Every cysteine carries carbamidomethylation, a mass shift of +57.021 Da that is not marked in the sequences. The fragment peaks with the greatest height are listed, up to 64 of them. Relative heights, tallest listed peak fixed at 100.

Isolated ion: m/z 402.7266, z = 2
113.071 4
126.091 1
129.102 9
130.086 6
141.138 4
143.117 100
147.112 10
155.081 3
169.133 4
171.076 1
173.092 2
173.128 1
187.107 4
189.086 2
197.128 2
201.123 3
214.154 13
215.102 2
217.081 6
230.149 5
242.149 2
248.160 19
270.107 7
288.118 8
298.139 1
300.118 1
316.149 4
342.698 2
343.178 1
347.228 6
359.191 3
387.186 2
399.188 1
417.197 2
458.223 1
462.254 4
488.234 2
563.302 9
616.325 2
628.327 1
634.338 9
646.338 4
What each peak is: 129.102 -> y1-H2O; 130.086 -> y1-NH3; 147.112 -> y1; 187.107 -> a2; 215.102 -> b2; 347.228 -> y3; 458.223 -> b4; 462.254 -> y4
Proposed peptide: DVKDTVK
Confidence: 15%
Lower-ranked matches: QLTDLSK (prob. 15%); QITDLSK (prob. 15%); QLTESVK (prob. 5%)

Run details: Proteolysis: trypsin.